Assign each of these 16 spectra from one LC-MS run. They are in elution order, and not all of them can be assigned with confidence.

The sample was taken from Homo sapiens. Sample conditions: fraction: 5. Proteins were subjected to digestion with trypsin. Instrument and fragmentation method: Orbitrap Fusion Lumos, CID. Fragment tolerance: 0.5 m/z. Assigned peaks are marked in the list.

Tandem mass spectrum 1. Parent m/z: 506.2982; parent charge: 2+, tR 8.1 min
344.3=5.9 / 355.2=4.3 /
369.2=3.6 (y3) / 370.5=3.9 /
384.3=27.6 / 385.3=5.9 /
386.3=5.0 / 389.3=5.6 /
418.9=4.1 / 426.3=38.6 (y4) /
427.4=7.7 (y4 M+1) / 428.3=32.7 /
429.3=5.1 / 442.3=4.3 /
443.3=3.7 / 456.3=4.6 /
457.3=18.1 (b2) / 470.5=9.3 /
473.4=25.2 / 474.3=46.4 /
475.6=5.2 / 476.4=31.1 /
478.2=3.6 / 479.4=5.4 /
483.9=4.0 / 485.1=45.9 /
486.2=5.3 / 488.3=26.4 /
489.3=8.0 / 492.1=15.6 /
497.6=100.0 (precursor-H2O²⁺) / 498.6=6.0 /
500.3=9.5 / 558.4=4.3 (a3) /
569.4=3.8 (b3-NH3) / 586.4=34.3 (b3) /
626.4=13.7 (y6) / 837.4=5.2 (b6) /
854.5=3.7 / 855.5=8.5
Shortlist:
1. [+229.1629]-RAEGPPR (near certain)

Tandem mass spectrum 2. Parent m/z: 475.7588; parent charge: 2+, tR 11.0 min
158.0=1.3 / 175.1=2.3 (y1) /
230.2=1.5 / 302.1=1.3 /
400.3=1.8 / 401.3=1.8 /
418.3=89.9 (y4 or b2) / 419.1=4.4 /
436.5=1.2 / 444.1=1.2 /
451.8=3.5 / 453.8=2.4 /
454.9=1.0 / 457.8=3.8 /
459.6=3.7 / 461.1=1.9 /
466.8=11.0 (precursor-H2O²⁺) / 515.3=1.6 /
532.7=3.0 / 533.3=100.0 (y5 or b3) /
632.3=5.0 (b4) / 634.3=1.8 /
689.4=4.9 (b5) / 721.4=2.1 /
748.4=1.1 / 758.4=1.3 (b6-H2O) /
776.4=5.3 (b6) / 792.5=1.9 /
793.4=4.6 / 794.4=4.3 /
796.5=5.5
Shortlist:
1. [+229.1629]-STDVGSR (near certain)

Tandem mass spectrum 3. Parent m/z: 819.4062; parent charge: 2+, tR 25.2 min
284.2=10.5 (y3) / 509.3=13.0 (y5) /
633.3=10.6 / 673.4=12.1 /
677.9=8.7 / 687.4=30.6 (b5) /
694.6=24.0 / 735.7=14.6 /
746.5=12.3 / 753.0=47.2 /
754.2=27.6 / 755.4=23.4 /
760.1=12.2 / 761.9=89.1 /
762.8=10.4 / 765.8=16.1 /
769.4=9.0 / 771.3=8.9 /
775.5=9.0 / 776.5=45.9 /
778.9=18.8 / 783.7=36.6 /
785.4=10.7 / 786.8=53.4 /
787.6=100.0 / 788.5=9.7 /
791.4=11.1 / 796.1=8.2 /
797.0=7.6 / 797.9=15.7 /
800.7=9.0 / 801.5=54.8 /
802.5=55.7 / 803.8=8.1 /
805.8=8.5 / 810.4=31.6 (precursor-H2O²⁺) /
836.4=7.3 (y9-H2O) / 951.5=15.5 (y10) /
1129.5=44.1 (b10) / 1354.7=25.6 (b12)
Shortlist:
1. [+229.1629]-ANGSQPNSGSPQPAP (toss-up)

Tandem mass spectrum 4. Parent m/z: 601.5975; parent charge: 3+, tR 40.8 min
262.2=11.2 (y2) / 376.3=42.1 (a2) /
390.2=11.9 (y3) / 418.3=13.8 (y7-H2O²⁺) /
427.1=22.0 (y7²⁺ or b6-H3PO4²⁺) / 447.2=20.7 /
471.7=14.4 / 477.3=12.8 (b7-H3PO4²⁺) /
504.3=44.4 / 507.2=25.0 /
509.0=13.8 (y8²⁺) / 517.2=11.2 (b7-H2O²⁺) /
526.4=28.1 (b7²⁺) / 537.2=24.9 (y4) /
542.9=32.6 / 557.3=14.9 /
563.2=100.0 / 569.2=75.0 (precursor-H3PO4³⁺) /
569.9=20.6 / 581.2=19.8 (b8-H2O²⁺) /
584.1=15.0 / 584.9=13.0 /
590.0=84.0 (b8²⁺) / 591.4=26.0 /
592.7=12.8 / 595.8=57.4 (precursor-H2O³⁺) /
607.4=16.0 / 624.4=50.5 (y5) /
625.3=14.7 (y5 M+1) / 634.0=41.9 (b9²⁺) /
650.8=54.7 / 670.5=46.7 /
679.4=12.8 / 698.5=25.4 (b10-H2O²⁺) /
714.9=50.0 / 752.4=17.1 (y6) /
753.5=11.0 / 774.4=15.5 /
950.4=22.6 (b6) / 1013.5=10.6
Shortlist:
1. [+229.1629]-SSS[+79.9663]ESYTQSFQSR (long shot)
2. [+229.1629]-SS[+79.9663]SESYTQSFQSR (long shot)
3. [+229.1629]-S[+79.9663]SSESYTQSFQSR (long shot)
4. [+229.1629]-SSSESY[+79.9663]TQSFQSR (long shot)
Localization is not certain.

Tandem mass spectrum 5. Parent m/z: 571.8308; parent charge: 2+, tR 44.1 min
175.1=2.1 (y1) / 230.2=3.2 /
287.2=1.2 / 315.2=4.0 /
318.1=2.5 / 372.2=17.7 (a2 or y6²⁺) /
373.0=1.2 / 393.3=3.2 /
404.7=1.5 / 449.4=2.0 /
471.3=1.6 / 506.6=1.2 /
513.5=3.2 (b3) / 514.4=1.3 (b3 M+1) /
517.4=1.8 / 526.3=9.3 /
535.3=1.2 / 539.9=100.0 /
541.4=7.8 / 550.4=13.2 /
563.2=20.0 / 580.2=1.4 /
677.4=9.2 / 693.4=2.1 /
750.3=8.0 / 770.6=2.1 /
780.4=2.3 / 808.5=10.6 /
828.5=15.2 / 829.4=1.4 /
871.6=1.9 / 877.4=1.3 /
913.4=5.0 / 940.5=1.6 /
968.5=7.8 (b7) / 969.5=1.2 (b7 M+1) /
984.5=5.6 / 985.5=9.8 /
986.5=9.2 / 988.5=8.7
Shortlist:
1. [+229.1629]-GILPM[+15.9949]NPR (very likely)

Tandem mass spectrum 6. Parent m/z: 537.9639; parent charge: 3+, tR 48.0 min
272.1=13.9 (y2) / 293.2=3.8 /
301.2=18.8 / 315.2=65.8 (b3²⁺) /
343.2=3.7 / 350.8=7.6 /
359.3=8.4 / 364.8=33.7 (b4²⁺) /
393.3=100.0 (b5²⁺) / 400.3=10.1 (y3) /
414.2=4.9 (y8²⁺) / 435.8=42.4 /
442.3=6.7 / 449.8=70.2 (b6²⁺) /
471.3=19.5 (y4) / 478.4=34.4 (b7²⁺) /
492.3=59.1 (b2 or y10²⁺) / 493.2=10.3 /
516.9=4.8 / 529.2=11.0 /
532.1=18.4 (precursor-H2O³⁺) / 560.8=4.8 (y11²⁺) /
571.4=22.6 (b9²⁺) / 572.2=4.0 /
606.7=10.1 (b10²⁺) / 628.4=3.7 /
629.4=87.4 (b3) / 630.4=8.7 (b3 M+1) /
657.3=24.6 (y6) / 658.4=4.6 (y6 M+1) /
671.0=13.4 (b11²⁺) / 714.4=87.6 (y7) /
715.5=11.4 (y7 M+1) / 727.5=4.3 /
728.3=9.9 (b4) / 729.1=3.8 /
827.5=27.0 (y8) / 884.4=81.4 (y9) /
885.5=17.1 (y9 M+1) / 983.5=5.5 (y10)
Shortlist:
1. [+229.1629]-VYHVGLGDAAQPR (near certain)

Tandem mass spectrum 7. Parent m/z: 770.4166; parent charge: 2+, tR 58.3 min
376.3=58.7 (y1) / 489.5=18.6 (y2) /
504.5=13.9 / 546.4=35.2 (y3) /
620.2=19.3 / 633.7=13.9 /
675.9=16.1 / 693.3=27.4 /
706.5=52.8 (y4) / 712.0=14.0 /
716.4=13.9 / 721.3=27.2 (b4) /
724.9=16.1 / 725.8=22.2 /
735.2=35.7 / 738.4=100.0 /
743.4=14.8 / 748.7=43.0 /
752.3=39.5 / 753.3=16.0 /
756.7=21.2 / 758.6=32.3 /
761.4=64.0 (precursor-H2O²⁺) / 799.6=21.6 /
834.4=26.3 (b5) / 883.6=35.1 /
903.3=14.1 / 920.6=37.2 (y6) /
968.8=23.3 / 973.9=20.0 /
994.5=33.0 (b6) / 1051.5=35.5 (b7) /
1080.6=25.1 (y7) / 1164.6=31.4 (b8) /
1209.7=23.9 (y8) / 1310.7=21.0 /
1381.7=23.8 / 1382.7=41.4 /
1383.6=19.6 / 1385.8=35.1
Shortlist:
1. [+229.1629]-TEC[+57.0215]TLC[+57.0215]GIK[+229.1629] (near certain)

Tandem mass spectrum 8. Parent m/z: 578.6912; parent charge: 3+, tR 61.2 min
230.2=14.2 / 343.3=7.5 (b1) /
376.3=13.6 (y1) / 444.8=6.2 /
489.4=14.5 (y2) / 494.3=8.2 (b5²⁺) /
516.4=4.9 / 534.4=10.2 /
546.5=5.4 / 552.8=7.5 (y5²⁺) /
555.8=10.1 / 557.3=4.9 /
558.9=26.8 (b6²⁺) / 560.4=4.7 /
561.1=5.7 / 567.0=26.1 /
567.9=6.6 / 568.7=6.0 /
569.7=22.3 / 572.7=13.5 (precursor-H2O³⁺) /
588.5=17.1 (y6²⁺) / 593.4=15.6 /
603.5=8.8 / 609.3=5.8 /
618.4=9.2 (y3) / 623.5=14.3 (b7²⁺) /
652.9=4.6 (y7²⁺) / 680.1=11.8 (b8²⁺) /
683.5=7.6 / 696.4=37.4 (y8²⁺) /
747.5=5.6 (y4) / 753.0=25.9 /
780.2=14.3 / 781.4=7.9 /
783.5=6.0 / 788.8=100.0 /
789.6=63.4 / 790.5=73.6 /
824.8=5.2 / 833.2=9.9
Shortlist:
1. [+229.1629]-ISEAK[+229.1629]EELK[+229.1629] (near certain)

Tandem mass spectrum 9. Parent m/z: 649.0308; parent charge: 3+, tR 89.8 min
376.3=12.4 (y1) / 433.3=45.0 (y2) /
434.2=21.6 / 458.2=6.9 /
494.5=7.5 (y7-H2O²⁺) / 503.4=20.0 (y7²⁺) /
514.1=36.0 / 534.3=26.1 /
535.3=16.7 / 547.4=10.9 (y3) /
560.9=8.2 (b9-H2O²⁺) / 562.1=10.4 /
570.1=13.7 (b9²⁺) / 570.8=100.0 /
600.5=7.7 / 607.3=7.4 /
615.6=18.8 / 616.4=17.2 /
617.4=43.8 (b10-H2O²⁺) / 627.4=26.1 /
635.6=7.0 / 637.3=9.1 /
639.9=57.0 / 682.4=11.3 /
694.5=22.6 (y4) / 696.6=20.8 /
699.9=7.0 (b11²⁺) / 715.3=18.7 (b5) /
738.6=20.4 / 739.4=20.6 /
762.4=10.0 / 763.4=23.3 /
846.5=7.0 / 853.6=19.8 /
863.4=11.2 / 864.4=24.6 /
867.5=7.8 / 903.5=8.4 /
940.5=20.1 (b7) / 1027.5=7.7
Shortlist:
1. [+229.1629]-AGEDIPQPTIFNGK[+229.1629] (very likely)

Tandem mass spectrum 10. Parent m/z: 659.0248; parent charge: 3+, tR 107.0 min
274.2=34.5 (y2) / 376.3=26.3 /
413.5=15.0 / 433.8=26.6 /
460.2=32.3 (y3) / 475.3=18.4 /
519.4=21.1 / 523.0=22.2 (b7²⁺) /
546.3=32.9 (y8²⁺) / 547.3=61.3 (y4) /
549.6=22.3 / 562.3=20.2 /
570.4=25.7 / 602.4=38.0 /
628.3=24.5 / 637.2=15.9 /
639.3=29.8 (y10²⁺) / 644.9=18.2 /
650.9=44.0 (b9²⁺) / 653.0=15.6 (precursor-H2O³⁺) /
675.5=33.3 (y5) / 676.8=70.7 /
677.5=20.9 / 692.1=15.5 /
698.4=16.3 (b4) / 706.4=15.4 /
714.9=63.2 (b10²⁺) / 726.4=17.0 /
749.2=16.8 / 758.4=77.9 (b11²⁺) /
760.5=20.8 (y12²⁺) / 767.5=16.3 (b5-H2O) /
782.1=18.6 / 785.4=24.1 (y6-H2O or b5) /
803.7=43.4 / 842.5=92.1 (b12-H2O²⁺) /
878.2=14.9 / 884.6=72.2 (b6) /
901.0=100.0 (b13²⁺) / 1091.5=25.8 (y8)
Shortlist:
1. [+229.1629]-ILLESVC[+57.0215]QQQSWVR (near certain)

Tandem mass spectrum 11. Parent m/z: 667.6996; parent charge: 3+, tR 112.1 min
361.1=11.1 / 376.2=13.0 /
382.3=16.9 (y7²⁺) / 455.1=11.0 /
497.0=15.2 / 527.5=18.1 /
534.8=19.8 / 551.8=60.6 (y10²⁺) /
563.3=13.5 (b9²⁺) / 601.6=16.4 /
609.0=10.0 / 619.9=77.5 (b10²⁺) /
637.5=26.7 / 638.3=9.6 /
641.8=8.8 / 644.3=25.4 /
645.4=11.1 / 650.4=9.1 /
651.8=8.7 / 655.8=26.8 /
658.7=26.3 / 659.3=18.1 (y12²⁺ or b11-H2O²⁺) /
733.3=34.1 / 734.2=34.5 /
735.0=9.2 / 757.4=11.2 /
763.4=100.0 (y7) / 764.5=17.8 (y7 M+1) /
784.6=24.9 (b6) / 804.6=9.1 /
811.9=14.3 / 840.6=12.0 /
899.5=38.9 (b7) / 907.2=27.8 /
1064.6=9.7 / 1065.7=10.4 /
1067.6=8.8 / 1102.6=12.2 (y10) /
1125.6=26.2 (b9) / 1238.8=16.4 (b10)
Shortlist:
1. [+229.1629]-TLGPSVDPEIPSFSGLR (very likely)

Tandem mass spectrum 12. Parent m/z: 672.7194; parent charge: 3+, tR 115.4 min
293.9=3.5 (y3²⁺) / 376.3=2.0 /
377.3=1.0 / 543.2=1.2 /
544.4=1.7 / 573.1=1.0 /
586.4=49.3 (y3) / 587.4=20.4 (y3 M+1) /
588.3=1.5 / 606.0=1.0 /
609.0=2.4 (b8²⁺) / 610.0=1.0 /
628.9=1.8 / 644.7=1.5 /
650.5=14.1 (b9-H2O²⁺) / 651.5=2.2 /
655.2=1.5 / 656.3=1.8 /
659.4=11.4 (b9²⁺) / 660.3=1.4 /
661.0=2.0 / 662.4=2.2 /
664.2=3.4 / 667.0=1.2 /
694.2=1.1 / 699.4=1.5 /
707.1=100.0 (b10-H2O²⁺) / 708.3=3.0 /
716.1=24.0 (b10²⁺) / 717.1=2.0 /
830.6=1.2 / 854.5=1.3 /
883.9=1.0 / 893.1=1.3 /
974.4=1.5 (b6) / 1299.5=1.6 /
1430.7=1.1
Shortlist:
1. [+229.1629]-IDC[+57.0215]DIQLETIPLK[+229.1629] (very likely)

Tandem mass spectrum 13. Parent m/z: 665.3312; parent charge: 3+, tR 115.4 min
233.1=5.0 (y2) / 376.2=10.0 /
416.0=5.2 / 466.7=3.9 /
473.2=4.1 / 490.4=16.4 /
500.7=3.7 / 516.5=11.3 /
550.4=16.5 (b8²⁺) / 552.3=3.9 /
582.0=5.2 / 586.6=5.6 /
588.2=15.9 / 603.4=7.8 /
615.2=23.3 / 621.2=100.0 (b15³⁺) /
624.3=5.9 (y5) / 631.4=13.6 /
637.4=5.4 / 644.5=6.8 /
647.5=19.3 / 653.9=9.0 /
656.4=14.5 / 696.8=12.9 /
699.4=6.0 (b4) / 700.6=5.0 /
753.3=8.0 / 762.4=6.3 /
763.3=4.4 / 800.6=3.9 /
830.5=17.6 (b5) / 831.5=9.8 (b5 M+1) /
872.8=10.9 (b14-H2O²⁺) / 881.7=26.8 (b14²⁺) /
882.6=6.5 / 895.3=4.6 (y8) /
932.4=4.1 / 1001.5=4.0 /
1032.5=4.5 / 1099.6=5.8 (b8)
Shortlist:
1. [+229.1629]-ILDQMPATPSSPMYVD (very likely)

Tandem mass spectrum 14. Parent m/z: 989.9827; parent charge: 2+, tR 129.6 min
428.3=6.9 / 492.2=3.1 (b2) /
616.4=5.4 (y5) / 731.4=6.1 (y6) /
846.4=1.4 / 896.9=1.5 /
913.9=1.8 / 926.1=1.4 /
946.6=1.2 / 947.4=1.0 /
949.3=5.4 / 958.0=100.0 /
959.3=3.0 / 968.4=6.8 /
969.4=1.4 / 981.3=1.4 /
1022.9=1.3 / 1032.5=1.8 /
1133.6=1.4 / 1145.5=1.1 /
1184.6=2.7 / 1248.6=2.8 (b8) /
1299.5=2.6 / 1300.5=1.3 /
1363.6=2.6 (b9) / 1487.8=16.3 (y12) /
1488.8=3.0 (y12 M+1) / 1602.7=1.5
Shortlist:
1. [+229.1629]-M[+15.9949]DPMNIWDDIITNR (near certain)

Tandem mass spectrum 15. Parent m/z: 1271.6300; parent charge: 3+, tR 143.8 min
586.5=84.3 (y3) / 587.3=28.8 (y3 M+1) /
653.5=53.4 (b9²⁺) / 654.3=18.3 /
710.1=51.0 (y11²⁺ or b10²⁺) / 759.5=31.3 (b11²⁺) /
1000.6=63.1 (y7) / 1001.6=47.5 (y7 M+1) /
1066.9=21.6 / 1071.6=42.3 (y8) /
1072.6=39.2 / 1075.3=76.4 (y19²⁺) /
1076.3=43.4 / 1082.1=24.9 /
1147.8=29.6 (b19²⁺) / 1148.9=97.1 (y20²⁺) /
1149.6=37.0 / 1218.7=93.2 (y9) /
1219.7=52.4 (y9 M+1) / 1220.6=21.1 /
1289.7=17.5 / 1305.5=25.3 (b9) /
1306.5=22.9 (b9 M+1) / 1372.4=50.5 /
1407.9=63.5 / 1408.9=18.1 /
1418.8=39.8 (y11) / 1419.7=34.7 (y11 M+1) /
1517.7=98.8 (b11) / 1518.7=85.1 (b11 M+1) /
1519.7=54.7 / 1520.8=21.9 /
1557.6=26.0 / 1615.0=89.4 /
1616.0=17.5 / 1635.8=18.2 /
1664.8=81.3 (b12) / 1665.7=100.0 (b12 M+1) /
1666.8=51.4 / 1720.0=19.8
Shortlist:
1. [+229.1629]-MYHDDDLADLVFPSSATADTSIFAGQNDPLK[+229.1629] (very likely)

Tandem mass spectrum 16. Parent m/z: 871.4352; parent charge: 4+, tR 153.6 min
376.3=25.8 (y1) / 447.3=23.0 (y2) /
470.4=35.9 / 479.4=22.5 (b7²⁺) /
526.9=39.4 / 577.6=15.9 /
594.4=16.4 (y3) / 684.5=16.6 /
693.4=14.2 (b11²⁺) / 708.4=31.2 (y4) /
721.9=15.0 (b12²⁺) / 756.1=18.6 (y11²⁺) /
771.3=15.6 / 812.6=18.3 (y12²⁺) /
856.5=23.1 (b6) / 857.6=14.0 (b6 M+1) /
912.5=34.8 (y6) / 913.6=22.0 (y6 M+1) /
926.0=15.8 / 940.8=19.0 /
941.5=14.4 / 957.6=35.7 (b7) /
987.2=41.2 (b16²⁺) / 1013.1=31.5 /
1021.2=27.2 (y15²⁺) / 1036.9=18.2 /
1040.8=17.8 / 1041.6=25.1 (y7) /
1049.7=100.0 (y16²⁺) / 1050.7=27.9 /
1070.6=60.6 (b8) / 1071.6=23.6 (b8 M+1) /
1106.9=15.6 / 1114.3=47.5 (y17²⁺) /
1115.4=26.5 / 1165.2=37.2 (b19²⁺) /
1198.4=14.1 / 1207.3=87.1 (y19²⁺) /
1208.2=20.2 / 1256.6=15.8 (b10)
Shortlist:
1. [+229.1629]-LDLNGNTLGEEGC[+57.0215]EQLQEVLEGFNM[+15.9949]AK[+229.1629] (near certain)